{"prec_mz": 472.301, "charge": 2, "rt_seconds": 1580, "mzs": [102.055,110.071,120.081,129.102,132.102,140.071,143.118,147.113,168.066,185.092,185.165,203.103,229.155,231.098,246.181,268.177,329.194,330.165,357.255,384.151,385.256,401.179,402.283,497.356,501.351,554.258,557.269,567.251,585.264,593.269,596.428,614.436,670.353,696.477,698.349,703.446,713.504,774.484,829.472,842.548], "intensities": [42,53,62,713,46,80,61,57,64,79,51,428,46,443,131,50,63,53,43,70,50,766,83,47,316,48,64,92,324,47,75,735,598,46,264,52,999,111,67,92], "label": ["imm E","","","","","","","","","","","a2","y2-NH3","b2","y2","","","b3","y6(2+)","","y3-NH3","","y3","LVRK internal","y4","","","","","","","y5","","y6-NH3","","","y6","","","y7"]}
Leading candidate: TEVLVRKV
Posterior probability: 99%
Alternative assignments: none
Modified residues: none
Calculated monoisotopic mass: 942.5862 Da
Share of listed intensity explained: 47%
Bond coverage: 6 of 7
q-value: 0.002
From protein: GTP-binding protein 2 (GTPBP2, Q9BX10)
Species: Homo sapiens
Observed mass: 942.587 Da
Order not fixed by the main ion series: K7-V8

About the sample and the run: The sample analysed here came from Homo sapiens. The analysis was done without digesting the sample with a protease. Acquisition instrument: Orbitrap Fusion.